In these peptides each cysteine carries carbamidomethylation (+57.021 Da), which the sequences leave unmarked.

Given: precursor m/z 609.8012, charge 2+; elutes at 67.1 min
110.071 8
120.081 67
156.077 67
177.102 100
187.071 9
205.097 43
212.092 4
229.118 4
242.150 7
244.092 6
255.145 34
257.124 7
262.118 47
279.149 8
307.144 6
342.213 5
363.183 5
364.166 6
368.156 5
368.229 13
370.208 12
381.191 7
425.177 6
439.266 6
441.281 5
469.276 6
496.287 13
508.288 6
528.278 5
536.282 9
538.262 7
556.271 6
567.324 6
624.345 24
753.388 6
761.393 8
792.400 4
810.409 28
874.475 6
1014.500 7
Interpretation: GFGFGQ[Deamidated]GAGALVH (very strong)
PTMs: deamidation on Q6; Monoisotopic mass: 1217.5829 Da; Mass error: +4.0 ppm; Share of listed intensity explained: 79%; Bond coverage: 11 of 12; Source protein: Cysteine and glycine-rich protein 1 (CSRP1, P21291); Residues: 179-191; Taxon: Homo sapiens; Measured neutral mass: 1217.588 Da
Ion assignments:
156.077 → y(1)
255.145 → y(2)
368.229 → y(3)
439.266 → y(4)
496.287 → y(5)
567.324 → y(6)
624.345 → y(7)
753.388 → y(8)
810.409 → y(9)
1014.500 → y(11)
205.097 → b(2)
262.118 → b(3)
177.102 → a(2)
187.071 → int GQ[Deamidated]
242.150 → int GAL
244.092 → int GQ[Deamidated]G
257.124 → int GAGA
110.071 → immonium H
120.081 → immonium F

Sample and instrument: The sample analysed here came from Homo sapiens. Recorded for this sample: clinical group: histologically normal; time: adult; material: gallbladder; extract: basic reversed-phase peptide fractionation; method: basic reversed-phase fractionation, LTQ Orbitrap Elite; fraction: 15. The method of fragmentation was HCD.